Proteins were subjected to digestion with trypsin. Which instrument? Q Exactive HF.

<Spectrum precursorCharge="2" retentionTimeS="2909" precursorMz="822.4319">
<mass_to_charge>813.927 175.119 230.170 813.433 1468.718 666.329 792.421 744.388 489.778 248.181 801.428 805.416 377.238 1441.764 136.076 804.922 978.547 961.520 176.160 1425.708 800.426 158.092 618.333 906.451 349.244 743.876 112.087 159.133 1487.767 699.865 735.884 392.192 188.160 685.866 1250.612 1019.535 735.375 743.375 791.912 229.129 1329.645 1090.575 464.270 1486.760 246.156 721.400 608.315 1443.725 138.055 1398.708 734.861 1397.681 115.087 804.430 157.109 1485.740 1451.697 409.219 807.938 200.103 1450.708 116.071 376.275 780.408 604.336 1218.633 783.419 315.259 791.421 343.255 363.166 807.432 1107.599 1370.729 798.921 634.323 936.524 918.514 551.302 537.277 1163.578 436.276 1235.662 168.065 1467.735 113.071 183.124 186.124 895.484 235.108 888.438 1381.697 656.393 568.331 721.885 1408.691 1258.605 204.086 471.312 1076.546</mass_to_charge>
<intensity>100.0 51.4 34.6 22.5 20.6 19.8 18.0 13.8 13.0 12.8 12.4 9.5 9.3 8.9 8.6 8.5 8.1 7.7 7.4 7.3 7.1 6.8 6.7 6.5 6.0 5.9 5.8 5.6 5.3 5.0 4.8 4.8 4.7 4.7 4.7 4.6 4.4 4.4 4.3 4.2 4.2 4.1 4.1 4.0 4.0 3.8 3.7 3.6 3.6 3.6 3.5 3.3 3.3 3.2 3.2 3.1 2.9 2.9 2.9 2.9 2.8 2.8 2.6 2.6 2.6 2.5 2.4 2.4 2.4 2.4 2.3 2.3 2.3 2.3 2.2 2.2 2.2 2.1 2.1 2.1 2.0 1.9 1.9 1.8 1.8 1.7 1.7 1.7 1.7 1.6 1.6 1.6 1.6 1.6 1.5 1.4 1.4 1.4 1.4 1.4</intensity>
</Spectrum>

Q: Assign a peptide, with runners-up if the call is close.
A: (+229.16)-FSSDRTIAQYAR [0.99]

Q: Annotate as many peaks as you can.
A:
112.087,imm. R-NH3
136.076,imm. Y
157.109,y1-H2O
158.092,y1-NH3
175.119,y1
200.103,int(AQ)
229.129,y2-NH3
230.170,whole tag
235.108,int(YA)
246.156,y2
349.244,a1
363.166,int(AQY)
377.238,b1
392.192,y3-NH3
409.219,y3
436.276,a2
464.270,b2
489.778,y8++
537.277,y4
551.302,b3
608.315,y5
618.333,b9++
634.323,y11++
666.329,b4
699.865,b10++
721.400,y6
813.433,p-H2O++
813.927,p-NH3++
906.451,b6-NH3
961.520,y8-NH3
978.547,y8
1019.535,b7-NH3
1076.546,y9-NH3
1090.575,b8-NH3
1107.599,b8
1163.578,y10-NH3
1218.633,b9-NH3
1235.662,b9
1250.612,y11-NH3
1381.697,b10-NH3

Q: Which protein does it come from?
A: Glycogen phosphorylase, muscle form (PYGM, P00489, Oryctolagus cuniculus), residues 812 to 823 (not unique: other genes encoding it, 1).

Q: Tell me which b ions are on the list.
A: b1, b2, b3, b4, b8, b9 and b10.

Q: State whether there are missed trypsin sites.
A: 1 left uncut: after R5.